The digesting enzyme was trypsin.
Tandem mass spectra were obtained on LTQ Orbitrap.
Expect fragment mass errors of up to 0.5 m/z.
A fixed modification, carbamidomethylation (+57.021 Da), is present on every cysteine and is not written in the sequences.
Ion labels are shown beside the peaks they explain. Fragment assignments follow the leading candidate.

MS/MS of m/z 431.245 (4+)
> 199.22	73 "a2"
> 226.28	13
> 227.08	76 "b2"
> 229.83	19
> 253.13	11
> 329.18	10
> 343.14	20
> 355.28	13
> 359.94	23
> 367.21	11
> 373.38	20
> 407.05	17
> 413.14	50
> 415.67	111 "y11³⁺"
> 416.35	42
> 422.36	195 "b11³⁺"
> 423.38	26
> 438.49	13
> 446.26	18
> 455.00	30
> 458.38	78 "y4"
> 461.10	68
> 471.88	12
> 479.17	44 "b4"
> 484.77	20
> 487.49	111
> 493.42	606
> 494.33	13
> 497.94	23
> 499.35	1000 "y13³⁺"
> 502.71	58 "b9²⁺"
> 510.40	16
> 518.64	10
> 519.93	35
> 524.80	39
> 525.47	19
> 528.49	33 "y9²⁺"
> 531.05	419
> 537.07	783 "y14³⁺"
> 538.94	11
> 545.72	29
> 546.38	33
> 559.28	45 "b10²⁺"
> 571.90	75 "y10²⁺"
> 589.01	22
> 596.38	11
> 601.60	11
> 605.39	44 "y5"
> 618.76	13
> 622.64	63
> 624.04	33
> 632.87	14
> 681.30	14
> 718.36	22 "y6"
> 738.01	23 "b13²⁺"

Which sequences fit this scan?
* LLDHTSVTHLFPITK (secure)

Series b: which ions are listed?
b2, b4, b9, b10, b11 and b13.

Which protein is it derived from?
Proteasome subunit alpha type-6 (PAA1, Q9LSU3), residues 60 to 74; number of other genes with the same peptide: 1.

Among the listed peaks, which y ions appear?
y4, y5, y6, y9, y10, y11, y13 and y14.